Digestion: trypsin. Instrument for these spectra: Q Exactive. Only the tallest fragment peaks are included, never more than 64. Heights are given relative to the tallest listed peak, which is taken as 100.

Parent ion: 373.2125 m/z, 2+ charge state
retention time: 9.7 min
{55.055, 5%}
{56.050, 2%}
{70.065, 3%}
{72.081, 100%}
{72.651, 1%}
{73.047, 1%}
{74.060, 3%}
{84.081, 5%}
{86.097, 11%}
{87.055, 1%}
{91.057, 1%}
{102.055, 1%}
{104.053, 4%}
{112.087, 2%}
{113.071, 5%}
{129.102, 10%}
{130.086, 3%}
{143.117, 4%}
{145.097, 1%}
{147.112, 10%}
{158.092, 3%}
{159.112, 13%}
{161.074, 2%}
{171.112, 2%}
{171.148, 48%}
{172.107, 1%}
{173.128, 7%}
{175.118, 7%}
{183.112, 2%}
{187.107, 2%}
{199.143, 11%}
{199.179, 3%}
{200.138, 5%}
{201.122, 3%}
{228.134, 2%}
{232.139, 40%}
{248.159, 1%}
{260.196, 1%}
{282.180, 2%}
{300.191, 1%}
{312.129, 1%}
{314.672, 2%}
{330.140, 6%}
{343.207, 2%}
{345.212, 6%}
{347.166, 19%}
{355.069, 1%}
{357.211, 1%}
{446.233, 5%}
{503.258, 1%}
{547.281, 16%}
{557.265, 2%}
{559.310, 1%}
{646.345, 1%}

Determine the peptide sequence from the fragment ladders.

Precursor at m/z 373.2125 and 2+, hence neutral mass 744.410 Da.

Reading from the C-terminal end, the y series starts at water plus a proton (19.018):
y1 175.118: +156.100 = R
y2 232.139: +57.021 = G
y3 347.166: +115.027 = a mass that would fit D
y4 446.233: +99.067 = V
y5 547.281: +101.048 = T
y6 646.345: +99.064 = V
From the final y ion to the full peptide (MH+): 99.07 = V

b ions, from the N-terminus, starting at a proton (1.007):
b2 199.143: +198.136 = a mass that would fit V + V
b3 300.191: +101.048 = T

The steps fix VVTV[115.027]GR, where a mass stands for residues that they leave open.

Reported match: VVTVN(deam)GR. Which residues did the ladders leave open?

Gap 115.027 -> N(deam) (115.027)
The peptide's calculated mass is 744.413 Da.

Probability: 0.99
Peak annotations:
175.118 y1
232.139 y2
347.166 y3
446.233 y4
547.281 y5
646.345 y6
199.143 b2
300.191 b3
158.092 y1-NH3
330.140 y3-NH3
314.672 y6-H2O++
282.180 b3-H2O
171.148 a2
173.128 int(VT-CO)
183.112 int(VT-H2O)
201.122 int(VT)
72.081 V immonium
74.060 T immonium
112.087 R-NH3 immonium